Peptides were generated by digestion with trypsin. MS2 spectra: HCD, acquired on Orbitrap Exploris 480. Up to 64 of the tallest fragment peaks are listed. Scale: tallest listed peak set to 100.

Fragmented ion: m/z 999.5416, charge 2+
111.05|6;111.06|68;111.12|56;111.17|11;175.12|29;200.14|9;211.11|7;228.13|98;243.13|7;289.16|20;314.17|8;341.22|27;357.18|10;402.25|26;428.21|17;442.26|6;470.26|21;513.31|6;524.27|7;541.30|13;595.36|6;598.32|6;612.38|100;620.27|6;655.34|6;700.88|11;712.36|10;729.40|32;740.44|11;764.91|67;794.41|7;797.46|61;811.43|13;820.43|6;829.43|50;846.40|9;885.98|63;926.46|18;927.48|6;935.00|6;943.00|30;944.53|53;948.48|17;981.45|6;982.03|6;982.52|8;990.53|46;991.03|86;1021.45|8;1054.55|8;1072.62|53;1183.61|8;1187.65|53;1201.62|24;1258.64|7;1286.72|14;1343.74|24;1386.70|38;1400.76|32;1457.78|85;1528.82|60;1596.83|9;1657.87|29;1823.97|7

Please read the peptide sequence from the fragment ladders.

Precursor (2+) at m/z 999.5416: neutral mass 1997.069 Da.

y ions in order from the C-terminus, measured from water plus a proton (19.018):
y1 175.12: +156.10 = R
y2 289.16: +114.04 = N
y3 402.25: +113.09 = L/I
y5 612.38: +210.13 = a gap, perhaps L/I + P
y6 740.44: +128.06 = Q
y7 797.46: +57.02 = G
y8 944.53: +147.07 = F
y9 1072.62: +128.09 = K
y10 1187.65: +115.03 = D
y11 1286.72: +99.07 = V
y12 1343.74: +57.02 = G
y13 1400.76: +57.02 = G
y14 1457.78: +57.02 = G
y15 1528.82: +71.04 = A
y16 1657.87: +129.05 = E
Spacing between the final y ion and MH+: 340.21 = a stretch that the mass alone does not identify

b ladder from the N-terminus, baseline proton = 1.007:
b2 228.13: +227.12 = a gap, perhaps A + R, or L/I + N, or Q + V
b3 341.22: +113.09 = L/I
b4 470.26: +129.04 = E
b5 541.30: +71.04 = A
b6 598.32: +57.02 = G
b7 655.34: +57.02 = G
b8 712.36: +57.02 = G
b9 811.43: +99.07 = V
b10 926.46: +115.03 = D
b11 1054.55: +128.09 = K
b12 1201.62: +147.07 = F
b13 1258.64: +57.02 = G
b14 1386.70: +128.06 = Q
b16 1596.83: +210.13 = a gap, perhaps L/I + P
b18 1823.97: +227.14 = a gap, perhaps A + R, or L/I + N, or Q + V
Step from the last b ion to MH+ less water: 156.10 = R

Sequence with mass gaps: [227.12]LEAGGGVDKFGQ[210.13]LNR. Leu and Ile weigh the same, so both are written L.

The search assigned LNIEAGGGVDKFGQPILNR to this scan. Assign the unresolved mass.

LN accounts for the 227.12 gap (calc. 227.127).
PI accounts for the 210.13 gap (calc. 210.137).
The peptide's calculated mass is 1997.069 Da.

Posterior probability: 0.99
Assigned peaks: {"y1": 175.12, "a2": 200.14, "b2-17": 211.11, "b2": 228.13, "int(IE)": 243.13, "y2": 289.16, "int(IEA)": 314.17, "b3": 341.22, "int(NIE)": 357.18, "y3": 402.25, "int(NIEA)": 428.21, "a4": 442.26, "b4": 470.26, "a5": 513.31, "b5-17": 524.27, "b5": 541.30, "y5-17": 595.36, "b6": 598.32, "y5": 612.38, "b7": 655.34, "y13^2+": 700.88, "b8": 712.36, "y14^2+": 729.40, "y6": 740.44, "y15^2+": 764.91, "b9-17": 794.41, "y7": 797.46, "b9": 811.43, "y16-18^2+": 820.43, "y16^2+": 829.43, "y17^2+": 885.98, "b10": 926.46, "y18^2+": 943.00, "y8": 944.53, "precursor-18^2+": 990.53, "precursor-17^2+": 991.03, "b11": 1054.55, "y9": 1072.62, "b12-18": 1183.61, "y10": 1187.65, "b12": 1201.62, "b13": 1258.64, "y11": 1286.72, "y12": 1343.74, "b14": 1386.70, "y13": 1400.76, "y14": 1457.78, "y15": 1528.82, "b16": 1596.83, "y16": 1657.87, "b18": 1823.97}